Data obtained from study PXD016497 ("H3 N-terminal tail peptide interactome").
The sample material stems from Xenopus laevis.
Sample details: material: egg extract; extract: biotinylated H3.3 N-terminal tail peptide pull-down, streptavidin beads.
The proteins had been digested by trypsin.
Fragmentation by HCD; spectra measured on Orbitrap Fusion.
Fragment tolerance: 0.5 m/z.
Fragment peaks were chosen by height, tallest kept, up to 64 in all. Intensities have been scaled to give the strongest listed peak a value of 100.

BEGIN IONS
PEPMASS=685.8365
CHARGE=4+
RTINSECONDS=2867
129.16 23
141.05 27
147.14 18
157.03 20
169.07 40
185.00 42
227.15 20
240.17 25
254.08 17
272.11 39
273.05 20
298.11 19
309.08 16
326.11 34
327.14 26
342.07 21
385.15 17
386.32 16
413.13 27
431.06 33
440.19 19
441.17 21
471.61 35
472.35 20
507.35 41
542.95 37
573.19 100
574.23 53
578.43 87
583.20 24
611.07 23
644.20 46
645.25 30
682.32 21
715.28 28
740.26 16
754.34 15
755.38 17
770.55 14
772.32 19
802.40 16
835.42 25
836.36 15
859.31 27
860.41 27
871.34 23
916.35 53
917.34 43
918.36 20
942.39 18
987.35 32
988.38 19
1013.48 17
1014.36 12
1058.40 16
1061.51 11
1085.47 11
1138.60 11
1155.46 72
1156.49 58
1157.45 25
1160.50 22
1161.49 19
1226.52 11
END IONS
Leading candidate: LASMPSGGAVAAAASGGSAAPAAGGSAAPAEEK
Estimated confidence: 0.99
Other contenders: none in contention
Backbone bonds with an ion: 15 of 32
Protein: Large ribosomal subunit protein P2 (rplp2.L, Q0IHG1)
Observed mass: 2739.317 Da
Interpreted peaks:
* 147.14 = y1
* 573.19 = y5
* 715.28 = y7
* 802.40 = y8
* 859.31 = y9
* 916.35 = y10
* 987.35 = y11
* 1058.40 = y12
* 1226.52 = y14
* 185.00 = b2
* 272.11 = b3
* 772.32 = b9
* 871.34 = b10
* 942.39 = b11
* 471.61 = b11^2
* 507.35 = b12^2
* 254.08 = b3-H2O
* 385.15 = b4-H2O
* 754.34 = b9-H2O
* 157.03 = a2
* 578.43 = y13^2 or b14^2
* 644.20 = y6 or b7
* 1013.48 = b12 or b26^2
* 1155.46 = y13 or b14
* 988.38 = y11 13C